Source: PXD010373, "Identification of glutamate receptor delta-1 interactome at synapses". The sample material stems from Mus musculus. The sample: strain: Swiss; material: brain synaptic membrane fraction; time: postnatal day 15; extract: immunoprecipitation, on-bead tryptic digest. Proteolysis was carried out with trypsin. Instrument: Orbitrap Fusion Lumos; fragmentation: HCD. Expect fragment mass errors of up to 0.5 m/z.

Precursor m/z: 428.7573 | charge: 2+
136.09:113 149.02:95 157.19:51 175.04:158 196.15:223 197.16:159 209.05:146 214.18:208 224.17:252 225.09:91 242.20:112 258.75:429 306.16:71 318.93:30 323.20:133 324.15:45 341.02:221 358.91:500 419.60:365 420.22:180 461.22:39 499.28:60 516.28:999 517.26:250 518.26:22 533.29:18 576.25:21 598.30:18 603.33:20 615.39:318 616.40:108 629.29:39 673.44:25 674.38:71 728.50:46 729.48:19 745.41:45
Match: QLVPLMR
Assignment confidence: 99%
Other candidates: none found
PTMs: none | Formula: C38H69N11O9S | Precursor error: +0.0 ppm | Cleavages seen: 5 of 6 | Source protein: Protein furry homolog (Fry, E9Q8I9) | Precursor neutral mass: 855.500 Da | Order not fixed by the main ion series: P4-L5
Fragment annotation:
- 175.04: y(1) +R
- 306.16: y(2) +M
- 516.28: y(4) +PL
- 258.75: y(4)(2+)
- 615.39: y(5) +V
- 728.50: y(6) +L
- 242.20: b(2) +QL
- 157.19: y(1)-H2O
- 499.28: y(4)-NH3
- 598.30: y(5)-NH3
- 224.17: b(2)-H2O
- 323.20: b(3)-H2O
- 533.29: b(5)-H2O
- 214.18: a(2)
- 419.60: p-H2O(2+)
- 517.26: y(4) M+1
- 616.40: y(5) M+1
- 729.48: y(6) M+1